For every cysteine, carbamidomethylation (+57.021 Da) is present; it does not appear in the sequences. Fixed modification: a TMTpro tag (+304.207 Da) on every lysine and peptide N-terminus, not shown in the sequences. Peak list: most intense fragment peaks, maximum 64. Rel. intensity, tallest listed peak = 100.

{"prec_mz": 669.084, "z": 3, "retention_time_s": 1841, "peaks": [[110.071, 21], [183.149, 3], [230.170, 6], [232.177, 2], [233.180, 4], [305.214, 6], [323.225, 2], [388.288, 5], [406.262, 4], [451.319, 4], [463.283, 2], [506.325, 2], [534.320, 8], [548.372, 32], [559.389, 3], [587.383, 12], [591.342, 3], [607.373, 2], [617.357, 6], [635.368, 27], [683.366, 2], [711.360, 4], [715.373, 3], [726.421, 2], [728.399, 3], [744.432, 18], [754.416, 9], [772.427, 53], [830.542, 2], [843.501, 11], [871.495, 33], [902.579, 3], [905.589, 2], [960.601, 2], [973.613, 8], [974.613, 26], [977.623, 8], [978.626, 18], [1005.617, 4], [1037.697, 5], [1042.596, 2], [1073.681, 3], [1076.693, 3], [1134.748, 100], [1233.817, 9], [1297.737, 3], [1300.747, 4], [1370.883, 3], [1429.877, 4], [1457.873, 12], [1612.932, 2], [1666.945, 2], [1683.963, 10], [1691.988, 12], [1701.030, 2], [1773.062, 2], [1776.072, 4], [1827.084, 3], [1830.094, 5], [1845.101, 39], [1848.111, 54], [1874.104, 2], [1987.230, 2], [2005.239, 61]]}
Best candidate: TGATHVPGKPK (99%)
PTMs: only the fixed ones
Calculated mass: 2004.2302 Da
Residues whose order the peaks leave open: G8-K9
Peak annotations: immonium H at 110.071; whole tag at 305.214; b1 at 406.262; y1 at 451.319; b2 at 463.283; a3 at 506.325; b3 at 534.320; y2 at 548.372; int. PGK at 587.383; a4 at 607.373; b4-H2O at 617.357; b4 at 635.368; a5 at 744.432; b5-H2O at 754.416; b5 at 772.427; a6 at 843.501; b6 at 871.495; y4 at 1037.697; y5 at 1134.748; y6 at 1233.817; y7 at 1370.883; a9 at 1429.877; b9 at 1457.873; p at 2005.239

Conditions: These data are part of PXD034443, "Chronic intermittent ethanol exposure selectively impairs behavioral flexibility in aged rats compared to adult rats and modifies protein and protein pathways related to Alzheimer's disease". Biological source: Rattus norvegicus. Conditions of this sample: material: hippocampus; time: aged (70 weeks old at start); tmt mix: ethanol gavage and water gavage rats; fraction: 16. Enzyme: trypsin. MS instrument: Q Exactive HF.